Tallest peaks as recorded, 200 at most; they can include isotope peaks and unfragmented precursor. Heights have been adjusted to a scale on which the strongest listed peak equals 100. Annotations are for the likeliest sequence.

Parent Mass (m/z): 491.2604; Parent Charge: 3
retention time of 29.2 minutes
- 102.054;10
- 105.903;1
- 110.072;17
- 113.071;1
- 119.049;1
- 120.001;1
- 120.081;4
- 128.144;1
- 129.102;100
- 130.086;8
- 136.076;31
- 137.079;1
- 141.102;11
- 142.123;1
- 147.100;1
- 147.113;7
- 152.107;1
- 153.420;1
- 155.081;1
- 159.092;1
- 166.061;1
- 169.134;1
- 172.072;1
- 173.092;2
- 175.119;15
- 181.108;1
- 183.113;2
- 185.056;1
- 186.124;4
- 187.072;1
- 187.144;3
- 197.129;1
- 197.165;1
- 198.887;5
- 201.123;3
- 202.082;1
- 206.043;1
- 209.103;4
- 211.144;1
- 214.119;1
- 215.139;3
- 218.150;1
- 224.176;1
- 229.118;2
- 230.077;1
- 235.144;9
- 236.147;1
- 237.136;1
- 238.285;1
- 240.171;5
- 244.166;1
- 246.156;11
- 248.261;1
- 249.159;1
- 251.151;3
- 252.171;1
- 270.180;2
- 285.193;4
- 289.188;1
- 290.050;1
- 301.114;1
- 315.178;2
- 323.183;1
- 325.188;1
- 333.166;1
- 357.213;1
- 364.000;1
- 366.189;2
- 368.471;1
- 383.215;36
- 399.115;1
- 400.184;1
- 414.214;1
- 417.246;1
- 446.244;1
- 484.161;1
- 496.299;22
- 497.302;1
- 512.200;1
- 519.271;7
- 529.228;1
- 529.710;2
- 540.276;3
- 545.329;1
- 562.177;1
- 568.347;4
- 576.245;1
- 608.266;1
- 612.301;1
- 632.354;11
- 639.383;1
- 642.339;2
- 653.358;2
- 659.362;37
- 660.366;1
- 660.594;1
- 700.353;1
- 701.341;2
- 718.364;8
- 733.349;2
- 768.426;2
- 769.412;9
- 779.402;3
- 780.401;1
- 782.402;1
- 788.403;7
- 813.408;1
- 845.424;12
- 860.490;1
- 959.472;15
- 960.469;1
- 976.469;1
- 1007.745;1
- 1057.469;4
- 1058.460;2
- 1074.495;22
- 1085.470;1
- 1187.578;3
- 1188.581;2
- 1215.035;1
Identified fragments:
175.119 y1
246.156 y2
383.215 y3
496.299 y4
659.362 y5
788.403 y6
845.424 y7
959.472 y8
1074.495 y9
1187.578 y10
285.193 b2
813.408 b7
976.469 b8
366.189 y3-NH3
642.339 y5-NH3
414.214 y7-H2O++
1057.469 y9-NH3
129.102 a1
172.072 int(NG)
181.108 int(HA-CO)
187.072 int(GE)
201.123 int(LD-CO)
202.082 int(DN-CO)
209.103 int(HA)
229.118 int(LD)
230.077 int(DN)
251.151 int(IH)
301.114 int(NGE)
357.213 int(KLD)
400.184 int(LDNG)
102.054 imm. E
110.072 imm. H
136.076 imm. Y
137.079 imm. Y isotope
497.302 y4 isotope
660.366 y5 isotope
960.469 y8 isotope
1188.581 y10 isotope
Rank 1: [+57.0215]-VKLDNGEYIHAR
Chance of being right: 75%
Also possible: anything else [25%]
Observed mass: 1470.759 Da

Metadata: The analysed material came from Schistosoma mansoni. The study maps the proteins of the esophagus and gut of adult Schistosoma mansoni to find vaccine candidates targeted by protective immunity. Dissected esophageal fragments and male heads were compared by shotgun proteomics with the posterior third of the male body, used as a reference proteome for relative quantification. Conditions of this sample: material: esophageal fragment; time: adult, 45 days after mouse infection. Peptides were produced with trypsin as the protease.